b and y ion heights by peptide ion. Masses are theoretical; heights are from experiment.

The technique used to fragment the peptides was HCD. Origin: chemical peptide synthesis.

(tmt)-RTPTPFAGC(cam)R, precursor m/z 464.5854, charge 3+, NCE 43
175.119 879 y1
193.639 350 b1++
244.163 160 b2++
292.690 20 b3++
335.150 70 y2
343.213 240 b4++
354.168 120 y6++
386.271 140 b1
391.740 80 b5++
392.171 400 y3
463.208 999 y4
465.274 430 b6++
500.793 170 b7++
529.303 180 b8++
609.319 40 b9++
610.277 909 y5
685.419 50 b4
707.329 969 y6
808.377 60 y7
905.430 130 y8
1006.477 20 y9

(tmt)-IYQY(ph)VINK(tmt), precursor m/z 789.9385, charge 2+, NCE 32
343.254 999 b1
376.276 400 y1
490.319 460 y2
506.318 340 b2
603.403 280 y3
618.815 40 y7++
634.376 210 b3
702.471 190 y4
877.406 180 b4
945.501 140 y5
976.474 180 b5
1073.559 60 y6
1089.558 170 b6
1203.601 130 b7
1236.623 470 y7

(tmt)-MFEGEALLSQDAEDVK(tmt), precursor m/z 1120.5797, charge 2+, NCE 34
361.211 81 b1
376.276 128 y1
475.344 225 y2
508.279 45 b2
590.371 52 y3
637.322 79 b3
694.343 22 b4
719.414 20 y4
790.451 88 y5
823.386 76 b5
894.423 76 b6
905.478 29 y6
1007.507 83 b7
1033.536 18 y7
1120.568 999 y8
1207.623 13 b9
1233.652 31 y9
1335.682 4 b10
1346.736 16 y10
1417.774 16 y11
1450.708 27 b11
1546.816 2 y12
1603.838 13 y13
1650.788 4 b13
1732.880 2 y14
1765.815 13 b14
1864.884 2 b15
1879.949 2 y15

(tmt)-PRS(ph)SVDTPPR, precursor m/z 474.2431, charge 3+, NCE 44
175.119 729 y1
185.116 40 y3++
242.166 390 b2++
272.172 250 y2
325.665 70 b3++
369.224 440 y3
470.272 999 y4
476.229 150 b6++
585.299 200 y5
771.400 40 y7

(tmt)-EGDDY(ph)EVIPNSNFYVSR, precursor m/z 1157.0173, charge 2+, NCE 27
175.119 70 y1
262.151 90 y2
359.213 160 b1
361.219 60 y3
416.234 60 b2
524.283 60 y4
531.261 340 b3
646.288 330 b4
671.351 40 y5
785.394 30 y6
872.426 50 y7
889.318 30 b5
986.469 20 y8
1018.360 120 b6
1083.522 999 y9
1196.606 140 y10
1230.513 839 b8
1295.674 40 y11
1424.717 20 y12
1441.609 10 b10
1667.746 60 y13
1789.752 10 b13
1954.822 20 y16

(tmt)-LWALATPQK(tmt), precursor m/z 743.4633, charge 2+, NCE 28
343.254 609 b1
376.276 160 y1
504.334 20 y2
529.334 320 b2
600.371 390 b3
601.387 999 y3
702.435 390 y4
713.455 410 b4
773.472 380 y5
784.492 350 b5
885.540 430 b6
886.556 300 y6
957.593 170 y7
1110.651 30 b8
1143.672 180 y8